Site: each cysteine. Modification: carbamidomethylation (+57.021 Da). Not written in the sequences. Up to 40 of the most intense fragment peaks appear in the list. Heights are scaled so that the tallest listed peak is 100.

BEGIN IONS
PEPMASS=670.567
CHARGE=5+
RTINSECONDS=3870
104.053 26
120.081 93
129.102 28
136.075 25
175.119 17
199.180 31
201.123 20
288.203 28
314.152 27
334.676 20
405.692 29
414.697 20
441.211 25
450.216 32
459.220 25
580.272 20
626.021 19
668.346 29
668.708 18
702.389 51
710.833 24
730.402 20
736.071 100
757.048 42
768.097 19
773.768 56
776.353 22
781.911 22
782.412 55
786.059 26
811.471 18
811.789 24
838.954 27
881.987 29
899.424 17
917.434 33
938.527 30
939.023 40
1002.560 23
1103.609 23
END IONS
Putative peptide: EGKDPAFTALLTTQLQVQREIVNKHNELR (90%)
Modified residues: none | Calculated mass: 3347.7950 Da | Matched intensity: 59% | Precursor neutral mass: 3347.799 Da | Stretches of unproven order: E1-A9, Q16-K24, H25-E27
Interpreted peaks: 120.081 imm F, 175.119 y1, 288.203 y2, 334.676 y5^2+, 414.697 b8-H2O^2+, 450.216 b9-H2O^2+, 459.220 b9^2+, 580.272 b6-H2O, 626.021 y15^3+, 668.346 y5, 668.708 y16^3+, 702.389 y17^3+, 736.071 y18^3+, 773.768 y19^3+, 881.987 y14^2+, 899.424 b9-H2O, 917.434 b9, 938.527 y15^2+, 939.023 y15^2+ 13C, 1002.560 y16^2+, 1103.609 y18^2+

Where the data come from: Taxon: Homo sapiens. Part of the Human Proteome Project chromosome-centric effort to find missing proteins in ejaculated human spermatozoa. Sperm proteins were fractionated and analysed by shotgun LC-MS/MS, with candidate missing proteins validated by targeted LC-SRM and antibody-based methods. Peptide fragmentation: HCD.